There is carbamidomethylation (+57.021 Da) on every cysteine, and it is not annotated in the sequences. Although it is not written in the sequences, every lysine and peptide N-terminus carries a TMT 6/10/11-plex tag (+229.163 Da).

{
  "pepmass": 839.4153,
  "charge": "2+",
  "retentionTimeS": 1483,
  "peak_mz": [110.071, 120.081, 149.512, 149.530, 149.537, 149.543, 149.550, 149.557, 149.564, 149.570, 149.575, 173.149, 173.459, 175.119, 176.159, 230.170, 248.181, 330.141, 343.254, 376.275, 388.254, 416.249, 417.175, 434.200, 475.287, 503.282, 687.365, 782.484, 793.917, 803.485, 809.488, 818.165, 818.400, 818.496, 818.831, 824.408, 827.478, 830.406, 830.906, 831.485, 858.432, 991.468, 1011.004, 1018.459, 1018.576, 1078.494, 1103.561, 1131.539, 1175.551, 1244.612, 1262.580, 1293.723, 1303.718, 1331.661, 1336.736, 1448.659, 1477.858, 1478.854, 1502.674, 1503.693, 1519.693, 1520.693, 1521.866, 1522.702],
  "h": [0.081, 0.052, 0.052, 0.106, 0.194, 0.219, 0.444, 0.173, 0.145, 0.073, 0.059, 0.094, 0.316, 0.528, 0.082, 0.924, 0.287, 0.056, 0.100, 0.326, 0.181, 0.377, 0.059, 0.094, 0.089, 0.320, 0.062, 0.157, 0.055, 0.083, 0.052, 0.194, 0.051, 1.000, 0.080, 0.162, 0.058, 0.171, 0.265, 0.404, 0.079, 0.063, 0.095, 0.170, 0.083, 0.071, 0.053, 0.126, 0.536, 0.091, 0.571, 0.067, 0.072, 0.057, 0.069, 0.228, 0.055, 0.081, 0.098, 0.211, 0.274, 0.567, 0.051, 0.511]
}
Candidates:
#1 WSPSGNCLLSGDR (confidence 99%)
PTMs: only the fixed ones
Monoisotopic mass: 1676.8143 Da
Mass error: +1.0 ppm
Species: Homo sapiens
Stretches of unproven order: G5-N6, G11-D12
Ions assigned: 230.170 whole tag | 1262.580 y12 | 1175.551 y11 | 175.119 y1 | 416.249 b1 | 503.282 b2 | 830.906 precursor-NH3++ | 388.254 a1 | 830.406 precursor-H2O++ | 1018.459 b7 | 1131.539 b8 | 434.200 y4 | 475.287 a2 | 858.432 b6 | 1078.494 y10 | 991.468 y9 | 687.365 b4 | 417.175 y4-NH3 | 1331.661 b10 | 330.141 y3-NH3

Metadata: The sample is from Homo sapiens. Experimental condition: material: sperm from semen; clinical group: normal. Enzymatic digestion was performed using trypsin. Instrument = Orbitrap Fusion; fragmentation = HCD.